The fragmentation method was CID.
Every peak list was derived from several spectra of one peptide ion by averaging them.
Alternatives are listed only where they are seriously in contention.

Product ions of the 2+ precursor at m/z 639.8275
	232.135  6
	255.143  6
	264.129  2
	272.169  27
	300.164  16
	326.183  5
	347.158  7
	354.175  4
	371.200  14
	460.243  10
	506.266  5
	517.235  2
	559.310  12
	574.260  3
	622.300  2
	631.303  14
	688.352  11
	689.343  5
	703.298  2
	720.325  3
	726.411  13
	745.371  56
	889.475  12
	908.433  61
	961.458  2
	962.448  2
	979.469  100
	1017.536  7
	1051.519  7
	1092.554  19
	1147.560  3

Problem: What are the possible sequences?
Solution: WLAYGEVIN(deam)GR (prob. 0.99)

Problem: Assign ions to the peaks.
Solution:
y2 232.135
a2 272.169
b2 300.164
y3 347.158
b3 371.200
y4 460.243
y5 559.310
precursor-NH3++ 631.303
y6 688.352
b6 720.325
y7 745.371
y8 908.433
y9-H2O 961.458
y9-NH3 962.448
y9 979.469
y10 1092.554

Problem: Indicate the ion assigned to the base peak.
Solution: The signal at m/z 979.469 corresponds to y9, namely the last 9 residues (AYGEVINGR), charge 1+.